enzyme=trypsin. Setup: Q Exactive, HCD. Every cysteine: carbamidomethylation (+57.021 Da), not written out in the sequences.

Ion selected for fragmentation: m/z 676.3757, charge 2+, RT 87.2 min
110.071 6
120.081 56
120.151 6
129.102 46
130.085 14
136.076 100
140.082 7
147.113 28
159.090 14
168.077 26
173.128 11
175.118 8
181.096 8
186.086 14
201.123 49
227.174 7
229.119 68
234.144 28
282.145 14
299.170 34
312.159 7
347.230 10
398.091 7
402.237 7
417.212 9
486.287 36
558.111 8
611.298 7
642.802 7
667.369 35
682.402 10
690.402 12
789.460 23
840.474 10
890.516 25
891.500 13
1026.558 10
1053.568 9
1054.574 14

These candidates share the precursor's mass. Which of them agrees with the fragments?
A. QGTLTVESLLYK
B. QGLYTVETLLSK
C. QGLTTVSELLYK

B (QGLYTVETLLSK).

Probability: 99%
Peak annotations:
immonium Y: 136.076
internal-VE: 229.119
internal-TV: 201.123
y1-H2O: 129.102
precursor-H2O 2+: 667.369
b3: 299.170
y1: 147.113
y2: 234.144
b2-H2O: 168.077
y8: 890.516
y7: 789.460
b3-NH3: 282.145
y1-NH3: 130.085
b2: 186.086
y6: 690.402
internal-TV-CO: 173.128
y3: 347.230
y9: 1053.568
internal-LL: 227.174